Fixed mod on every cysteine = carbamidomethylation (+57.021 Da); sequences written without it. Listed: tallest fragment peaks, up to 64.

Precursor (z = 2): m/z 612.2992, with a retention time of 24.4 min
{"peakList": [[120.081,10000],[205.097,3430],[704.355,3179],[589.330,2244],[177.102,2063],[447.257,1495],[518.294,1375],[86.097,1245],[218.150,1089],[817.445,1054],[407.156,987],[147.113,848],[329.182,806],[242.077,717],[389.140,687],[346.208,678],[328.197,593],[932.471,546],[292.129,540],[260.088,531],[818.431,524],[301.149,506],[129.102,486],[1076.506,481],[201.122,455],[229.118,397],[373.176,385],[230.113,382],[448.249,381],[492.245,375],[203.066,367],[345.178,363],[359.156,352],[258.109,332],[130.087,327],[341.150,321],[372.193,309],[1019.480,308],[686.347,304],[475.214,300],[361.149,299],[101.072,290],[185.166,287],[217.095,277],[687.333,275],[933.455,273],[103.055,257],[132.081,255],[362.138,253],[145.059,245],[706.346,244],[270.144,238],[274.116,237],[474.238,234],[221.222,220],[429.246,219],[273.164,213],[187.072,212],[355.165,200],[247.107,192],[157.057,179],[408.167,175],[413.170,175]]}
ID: FGSDLDAATQAK
ID confidence: 99%
PTMs: none | Chemical formula: C52H82N14O20 | Theoretical neutral mass: 1222.5830 Da | Precursor error: +0.7 ppm | Intensity explained: 85% | Bonds covered: 11 of 11 | Source protein: ATP synthase subunit alpha (atpA, Q04HT7) | Location: 398-409 | Observed mass: 1222.584 Da | Order not fixed by the main ion series: none
What each peak is:
y1	147.113
y2	218.150
y3	346.208
y4	447.257
y5	518.294
y6	589.330
y7	704.355
y8	817.445
y9	932.471
y11	1076.506
b2	205.097
b3	292.129
b4	407.156
y1-18	129.102
y1-17	130.087
y2-17	201.122
y3-18	328.197
y3-17	329.182
y4-18	429.246
y7-18	686.347
y7-17	687.333
b3-18	274.116
b4-18	389.140
a2	177.102
int. GS	145.059
int. DA	187.072
int. SD	203.066
int. DL	229.118
int. TQ	230.113
int. GSD-18	242.077
int. DAA	258.109
int. GSD	260.088
int. ATQ	301.149
int. DAAT	359.156
L/I immonium	86.097
Q immonium	101.072
F immonium	120.081

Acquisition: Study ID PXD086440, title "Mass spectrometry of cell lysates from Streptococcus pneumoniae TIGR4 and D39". Organisms in this study: Streptococcus pneumoniae TIGR4 and Streptococcus pneumoniae D39. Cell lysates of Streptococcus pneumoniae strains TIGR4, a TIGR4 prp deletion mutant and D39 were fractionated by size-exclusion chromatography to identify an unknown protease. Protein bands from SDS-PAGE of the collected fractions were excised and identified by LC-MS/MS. Sample conditions: strain: TIGR4; genotype: wild type; material: cell lysate; extract: size-exclusion fractions 4-5, >10 kDa, SDS-PAGE band. enzyme=trypsin. The instrument in this experiment was Q Exactive HF.